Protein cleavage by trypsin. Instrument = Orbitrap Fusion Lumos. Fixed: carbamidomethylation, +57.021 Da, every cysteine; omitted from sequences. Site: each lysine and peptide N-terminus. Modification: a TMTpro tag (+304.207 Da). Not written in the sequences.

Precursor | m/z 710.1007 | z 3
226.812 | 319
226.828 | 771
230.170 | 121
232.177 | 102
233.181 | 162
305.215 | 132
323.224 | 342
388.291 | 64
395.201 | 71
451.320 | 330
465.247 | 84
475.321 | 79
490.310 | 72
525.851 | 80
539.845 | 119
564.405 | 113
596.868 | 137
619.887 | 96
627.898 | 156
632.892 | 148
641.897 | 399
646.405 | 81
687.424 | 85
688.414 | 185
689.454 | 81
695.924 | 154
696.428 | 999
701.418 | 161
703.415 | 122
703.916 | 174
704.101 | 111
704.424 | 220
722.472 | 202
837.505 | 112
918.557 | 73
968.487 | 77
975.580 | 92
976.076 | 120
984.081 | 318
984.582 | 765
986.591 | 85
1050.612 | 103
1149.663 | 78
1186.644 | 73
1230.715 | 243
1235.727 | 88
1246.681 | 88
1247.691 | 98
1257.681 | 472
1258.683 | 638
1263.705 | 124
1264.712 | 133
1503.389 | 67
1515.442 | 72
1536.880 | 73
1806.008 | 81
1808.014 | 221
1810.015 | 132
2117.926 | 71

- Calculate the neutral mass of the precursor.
  2127.280 Da, found by subtracting 1.00728 from the m/z and multiplying the difference by 3.

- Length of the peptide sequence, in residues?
  Residues: 11.

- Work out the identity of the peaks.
  451.320 y1 +K
564.405 y2 +L
722.472 y4 +GT
837.505 y5 +D
1050.612 y7 +NV
490.310 b3++ +QNK
539.845 b4++ +V
596.868 b5++ +N
646.405 b6++ +V
703.916 b7++ +D
918.557 y6-H2O
704.101 prec-H2O+++
704.424 prec-NH3+++
305.215 cleaved tag

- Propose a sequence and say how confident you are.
  QNKVNVDGTLK
Estimated probability: 99%